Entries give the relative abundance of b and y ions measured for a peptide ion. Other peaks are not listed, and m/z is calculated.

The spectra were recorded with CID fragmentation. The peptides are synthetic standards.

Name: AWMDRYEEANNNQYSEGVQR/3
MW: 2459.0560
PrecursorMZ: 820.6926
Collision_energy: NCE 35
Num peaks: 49
258.12 5 b2
303.18 20 y2
338.17 1 y6++
389.16 2 b3
402.25 6 y3
412.18 1 b6++
419.71 1 y7++
459.27 46 y4
476.70 1 b7++
483.74 3 y8++
504.19 2 b4
540.76 11 y9++
541.22 11 b8++
576.74 7 b9++
588.31 29 y5
597.78 18 y10++
633.76 12 b10++
654.80 14 y11++
660.29 8 b5
675.34 100 y6
690.32 36 y12++
690.79 36 b11++
747.81 36 b12++
754.84 22 y13++
811.84 64 b13++
823.36 1 b6
838.41 99 y7
893.37 69 b14++
900.89 4 y15++
936.88 18 b15++
952.40 26 b7
966.46 28 y8
978.94 5 y16++
1001.41 29 b16++
1029.92 9 b17++
1036.46 10 y17++
1079.45 38 b18++
1080.51 33 y9
1081.44 37 b8
1101.98 27 y18++
1143.48 23 b19++
1152.48 27 b9
1194.55 9 y10
1266.52 15 b10
1308.59 4 y11
1379.63 1 y12
1380.56 8 b11
1494.61 4 b12
1622.67 1 b13

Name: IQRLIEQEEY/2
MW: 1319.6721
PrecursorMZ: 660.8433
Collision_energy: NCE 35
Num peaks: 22
242.15 2 b2
311.12 3 y2
377.23 1 b6++
398.25 7 b3
440.17 5 y3
441.26 3 b7++
505.79 16 b8++
511.34 6 b4
540.27 1 y8++
568.22 9 y4
570.31 100 b9++
604.30 1 y9++
624.42 48 b5
697.27 12 y5
753.46 27 b6
810.35 3 y6
881.52 20 b7
923.44 4 y7
1010.56 22 b8
1079.54 6 y8
1139.61 8 b9
1207.60 1 y9

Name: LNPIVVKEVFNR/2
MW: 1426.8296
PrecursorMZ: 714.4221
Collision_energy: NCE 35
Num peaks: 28
228.13 2 b2
289.16 1 y2
325.19 2 b3
396.72 1 y6++
436.23 4 y3
438.27 3 b4
446.26 1 y7++
495.79 3 y8++
535.30 6 y4
537.34 5 b5
552.33 1 y9++
570.34 1 b10++
600.86 100 y10++
627.37 1 b11++
636.41 4 b6
657.88 8 y11++
664.34 13 y5
764.50 1 b7
792.44 13 y6
891.50 20 y7
893.55 3 b8
990.57 16 y8
992.61 2 b9
1103.66 2 y9
1139.68 1 b10
1200.71 8 y10
1253.73 1 b11
1314.75 1 y11

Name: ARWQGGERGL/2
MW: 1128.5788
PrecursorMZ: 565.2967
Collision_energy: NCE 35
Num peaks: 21
189.12 7 y2
228.15 20 b2
266.15 1 y5++
300.16 1 b5++
345.22 41 y3
414.22 15 b3
451.73 14 y8++
471.24 100 b8++
474.27 10 y4
499.75 37 b9++
529.78 10 y9++
531.29 16 y5
542.28 42 b4
588.31 62 y6
599.30 12 b5
656.33 15 b6
716.37 34 y7
785.37 74 b7
902.45 74 y8
941.47 1 b8
998.49 1 b9

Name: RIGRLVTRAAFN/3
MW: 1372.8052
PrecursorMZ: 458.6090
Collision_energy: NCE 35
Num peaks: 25
133.06 19 y1
242.16 100 b4++
270.19 6 b2
280.13 14 y2
298.70 9 b5++
327.21 26 b3
340.18 4 y6++
348.24 12 b6++
351.17 2 y3
422.20 25 y4
446.26 22 y8++
476.81 10 b8++
483.32 2 b4
512.33 1 b9++
524.31 1 y9++
547.85 11 b10++
578.30 9 y5
596.40 3 b5
609.36 54 y11++
621.38 59 b11++
679.35 20 y6
695.47 8 b6
778.42 9 y7
796.52 1 b7
891.50 15 y8